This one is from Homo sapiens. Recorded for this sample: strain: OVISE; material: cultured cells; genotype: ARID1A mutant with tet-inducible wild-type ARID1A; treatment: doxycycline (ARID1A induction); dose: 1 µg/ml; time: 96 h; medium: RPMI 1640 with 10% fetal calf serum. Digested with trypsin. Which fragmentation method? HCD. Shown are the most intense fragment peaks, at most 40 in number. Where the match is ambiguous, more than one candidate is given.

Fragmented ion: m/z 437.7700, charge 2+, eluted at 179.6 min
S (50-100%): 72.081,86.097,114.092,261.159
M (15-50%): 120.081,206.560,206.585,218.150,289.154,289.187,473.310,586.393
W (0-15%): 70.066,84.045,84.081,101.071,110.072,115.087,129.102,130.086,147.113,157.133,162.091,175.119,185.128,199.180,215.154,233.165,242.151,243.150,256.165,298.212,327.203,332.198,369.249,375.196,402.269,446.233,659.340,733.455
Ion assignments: y(1) at 147.11, y(2) at 218.15, y(3) at 289.19, y(4) at 402.27, y(5) at 473.31, y(6) at 586.39, y(7) at 733.46, b(2) at 289.15, y(1)-18 at 129.10, y(1)-17 at 130.09, a(1) at 114.09, a(2) at 261.16, int LA-28 at 157.13, int LA at 185.13, int ALA at 256.17, int LAL at 298.21, int ALAA at 327.20, int FLA at 332.20, int LALA at 369.25, imm V at 72.08, imm K-17 at 84.08, imm L/I at 86.10, imm F at 120.08
Best candidate: (+42.01)-VFLALAAK, confident, 99%
Modifications: acetylation on the N-terminus
Formula: C43H71N9O10
Theoretical neutral mass: 873.5324 Da
Precursor mass error: -7.9 ppm
Backbone bonds with an ion: 7 of 7
Protein's organism: Homo sapiens
Observed mass: 873.525 Da
Order not shown by the fragments: none